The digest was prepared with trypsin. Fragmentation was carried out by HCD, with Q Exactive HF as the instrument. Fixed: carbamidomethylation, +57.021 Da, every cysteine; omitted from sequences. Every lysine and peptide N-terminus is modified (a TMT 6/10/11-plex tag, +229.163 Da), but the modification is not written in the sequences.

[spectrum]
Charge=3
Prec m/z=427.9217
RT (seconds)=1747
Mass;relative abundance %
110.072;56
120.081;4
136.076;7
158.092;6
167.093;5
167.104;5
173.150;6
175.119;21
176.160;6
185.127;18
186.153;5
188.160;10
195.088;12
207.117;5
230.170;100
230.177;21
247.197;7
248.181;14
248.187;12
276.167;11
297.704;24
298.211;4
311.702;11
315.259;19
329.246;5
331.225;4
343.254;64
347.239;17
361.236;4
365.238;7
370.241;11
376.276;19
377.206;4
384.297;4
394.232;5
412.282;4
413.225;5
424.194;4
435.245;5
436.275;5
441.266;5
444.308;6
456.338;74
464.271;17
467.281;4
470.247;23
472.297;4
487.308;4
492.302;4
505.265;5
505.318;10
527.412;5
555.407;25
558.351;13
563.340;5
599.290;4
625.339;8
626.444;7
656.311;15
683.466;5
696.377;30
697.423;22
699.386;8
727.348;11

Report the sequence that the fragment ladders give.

Precursor: m/z 427.9217; charge: 3+; neutral mass: 1280.743 Da.

Take water plus a proton (19.018) as the start and read the y series from the C-terminus:
y1 175.119: +156.101 = R
y2 276.167: +101.048 = T
y3 413.225: +137.058 = H
y4 470.247: +57.022 = G
y5 599.290: +129.043 = E
y6 656.311: +57.021 = G
y7 727.348: +71.037 = A
Difference between MH+ and the last y ion: 554.40 = unidentified residues

Start at 1.007 (a proton) and follow the b series from the N-terminus:
b1 343.254: +342.247 = L/I with the terminal +229.16
b2 456.338: +113.084 = L/I
b3 555.407: +99.069 = V
b4 626.444: +71.037 = A
b5 683.466: +57.022 = G

The match is the peptide LLVAGEGHTR. Its calculated mass is 1280.740 Da. The steps do not tell L from I, so the letters chosen there are not shown by the ladders.

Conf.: high
Matched peaks: 175.119: y1 | 276.167: y2 | 413.225: y3 | 207.117: y3(2+) | 470.247: y4 | 599.290: y5 | 656.311: y6 | 727.348: y7 | 343.254: b1 | 456.338: b2 | 555.407: b3 | 626.444: b4 | 683.466: b5 | 158.092: y1-17 | 315.259: a1 | 527.412: a3 | 167.093: internal GH-28 | 195.088: internal GH | 110.072: Imm-H | 230.170: tag ion